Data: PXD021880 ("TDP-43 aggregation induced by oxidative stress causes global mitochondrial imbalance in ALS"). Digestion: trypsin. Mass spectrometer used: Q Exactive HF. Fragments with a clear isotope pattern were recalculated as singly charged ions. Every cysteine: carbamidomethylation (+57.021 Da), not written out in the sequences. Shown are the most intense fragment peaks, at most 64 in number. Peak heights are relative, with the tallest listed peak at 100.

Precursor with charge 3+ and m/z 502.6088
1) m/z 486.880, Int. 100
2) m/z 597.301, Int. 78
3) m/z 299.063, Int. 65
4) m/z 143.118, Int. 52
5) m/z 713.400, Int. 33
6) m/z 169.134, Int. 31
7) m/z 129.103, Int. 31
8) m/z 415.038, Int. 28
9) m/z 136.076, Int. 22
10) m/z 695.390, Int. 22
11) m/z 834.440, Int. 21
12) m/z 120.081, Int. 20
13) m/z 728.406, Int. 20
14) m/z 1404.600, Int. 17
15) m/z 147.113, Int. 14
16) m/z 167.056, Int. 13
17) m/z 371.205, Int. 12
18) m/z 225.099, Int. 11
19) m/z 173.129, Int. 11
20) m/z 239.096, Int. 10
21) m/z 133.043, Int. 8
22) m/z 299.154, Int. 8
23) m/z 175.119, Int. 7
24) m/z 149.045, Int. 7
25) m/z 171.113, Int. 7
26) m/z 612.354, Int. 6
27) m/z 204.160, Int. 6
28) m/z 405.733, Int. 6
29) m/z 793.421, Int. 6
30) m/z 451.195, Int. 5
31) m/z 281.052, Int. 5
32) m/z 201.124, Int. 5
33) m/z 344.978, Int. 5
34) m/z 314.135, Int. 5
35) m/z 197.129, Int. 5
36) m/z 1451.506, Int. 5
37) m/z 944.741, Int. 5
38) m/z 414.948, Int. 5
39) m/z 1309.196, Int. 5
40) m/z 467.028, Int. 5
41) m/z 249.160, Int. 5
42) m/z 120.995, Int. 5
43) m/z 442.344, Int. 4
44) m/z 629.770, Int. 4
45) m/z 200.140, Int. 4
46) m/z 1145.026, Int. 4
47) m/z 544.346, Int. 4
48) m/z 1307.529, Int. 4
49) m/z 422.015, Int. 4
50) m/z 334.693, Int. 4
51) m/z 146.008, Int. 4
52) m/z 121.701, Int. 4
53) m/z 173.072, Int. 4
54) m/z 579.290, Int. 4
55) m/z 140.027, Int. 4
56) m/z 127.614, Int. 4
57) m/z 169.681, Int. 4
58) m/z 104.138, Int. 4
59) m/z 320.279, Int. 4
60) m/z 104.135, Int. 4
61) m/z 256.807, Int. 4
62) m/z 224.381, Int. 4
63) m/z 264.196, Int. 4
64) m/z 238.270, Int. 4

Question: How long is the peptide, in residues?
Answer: The peptide has 13 residues.

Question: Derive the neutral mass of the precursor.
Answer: Using (m/z − 1.00728) × 3, the mass is 1504.805 Da.

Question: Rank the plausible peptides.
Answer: KPSWLTPVPESHK
Confidence: secure
Other contenders: none found

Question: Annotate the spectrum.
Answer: y1-H2O at 129.103, y1 at 147.113, y5++ at 299.154, internal-PES at 314.135, y3 at 371.205, b7++ at 405.733, internal-PESH at 451.195, y5-H2O at 579.290, y5 at 597.301, b5 at 612.354, b6-H2O at 695.390, b6 at 713.400, y7 at 793.421

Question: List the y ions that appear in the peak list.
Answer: y1, y3, y5 and y7.